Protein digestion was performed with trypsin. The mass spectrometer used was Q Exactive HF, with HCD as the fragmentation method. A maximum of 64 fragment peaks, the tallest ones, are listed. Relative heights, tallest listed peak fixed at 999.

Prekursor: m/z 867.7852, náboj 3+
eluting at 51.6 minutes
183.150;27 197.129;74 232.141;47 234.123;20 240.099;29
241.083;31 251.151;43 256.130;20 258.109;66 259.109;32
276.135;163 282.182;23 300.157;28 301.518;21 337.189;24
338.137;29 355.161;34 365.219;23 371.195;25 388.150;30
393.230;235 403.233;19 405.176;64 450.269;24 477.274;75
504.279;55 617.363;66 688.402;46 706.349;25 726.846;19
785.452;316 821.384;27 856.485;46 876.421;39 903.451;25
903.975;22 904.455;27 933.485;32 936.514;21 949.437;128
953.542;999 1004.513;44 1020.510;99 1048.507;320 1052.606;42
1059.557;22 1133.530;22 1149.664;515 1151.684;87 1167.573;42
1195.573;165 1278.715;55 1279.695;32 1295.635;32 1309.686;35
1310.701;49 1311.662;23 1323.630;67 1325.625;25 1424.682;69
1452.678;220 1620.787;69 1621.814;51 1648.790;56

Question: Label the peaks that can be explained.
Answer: y3 +VER at 403.233 | y4 +T at 504.279 | y5 +L at 617.363 | y6 +A at 688.402 | y7 +P at 785.452 | y7++ at 393.230 | y8 +A at 856.485 | y9 +P at 953.542 | y9++ at 477.274 | y10 +V at 1052.606 | y11 +P at 1149.664 | y12 +E at 1278.715 | b6 at 706.349 | b7 +D at 821.384 | b9 +GA at 949.437 | b10 +V at 1048.507 | b11 +F at 1195.573 | b12 +Q at 1323.630 | b13 +E at 1452.678 | b13++ at 726.846 | b15 +PV at 1648.790 | y9-NH3 at 936.514 | a10 at 1020.510 | a11 at 1167.573 | a12 at 1295.635 | a13 at 1424.682 | internal PV at 197.129 | internal QE-H2O at 240.099 | internal QE at 258.109 | internal FQ at 276.135 | internal PAL at 282.182 | internal PAPA at 337.189 | internal QEP at 355.161 | internal PVPA at 365.219 | internal FQE at 405.176 | internal PAPAL at 450.269

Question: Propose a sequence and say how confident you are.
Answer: TAFTERDGAVFQEPVPAPALTVER, probability 0.99

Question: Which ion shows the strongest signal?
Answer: The peak at m/z 953.542 belongs to y9, i.e. the last 9 residues (PAPALTVER), charge 1+.

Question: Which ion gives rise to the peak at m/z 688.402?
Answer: m/z 688.402: y6, the last 6 residues (ALTVER), charge 1+.

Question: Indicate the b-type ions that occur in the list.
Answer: b6, b7, b9, b10, b11, b12, b13 and b15.

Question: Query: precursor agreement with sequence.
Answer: Computed m/z 867.7818, giving +4.0 ppm error.